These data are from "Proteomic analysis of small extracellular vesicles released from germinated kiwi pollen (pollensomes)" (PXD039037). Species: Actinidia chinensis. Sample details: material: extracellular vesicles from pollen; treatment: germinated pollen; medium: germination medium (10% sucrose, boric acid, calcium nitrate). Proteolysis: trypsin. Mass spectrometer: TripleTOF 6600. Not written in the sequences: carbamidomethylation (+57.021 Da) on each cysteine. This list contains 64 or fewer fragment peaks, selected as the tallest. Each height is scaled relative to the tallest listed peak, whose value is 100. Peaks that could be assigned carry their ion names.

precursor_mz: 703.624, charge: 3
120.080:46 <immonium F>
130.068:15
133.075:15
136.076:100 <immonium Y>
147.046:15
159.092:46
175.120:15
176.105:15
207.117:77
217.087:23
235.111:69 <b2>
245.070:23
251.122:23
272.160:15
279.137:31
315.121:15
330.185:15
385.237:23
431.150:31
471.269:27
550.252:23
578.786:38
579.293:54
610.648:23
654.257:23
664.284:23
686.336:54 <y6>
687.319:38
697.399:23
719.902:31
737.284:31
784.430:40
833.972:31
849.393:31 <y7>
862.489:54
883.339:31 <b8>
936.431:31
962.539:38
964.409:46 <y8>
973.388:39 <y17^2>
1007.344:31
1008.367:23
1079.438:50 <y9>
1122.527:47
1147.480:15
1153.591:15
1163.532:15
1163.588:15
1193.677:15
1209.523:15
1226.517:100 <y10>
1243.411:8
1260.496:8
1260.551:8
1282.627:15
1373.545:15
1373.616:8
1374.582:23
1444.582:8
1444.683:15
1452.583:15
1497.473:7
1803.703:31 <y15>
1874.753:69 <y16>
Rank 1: YAADEDAFFDDYAEAHMK, probability 90%
Molecular formula: C94H125N21O33S
Calculated mass: 2107.8469 Da
Intensity explained: 35%
Bond coverage: 8 of 17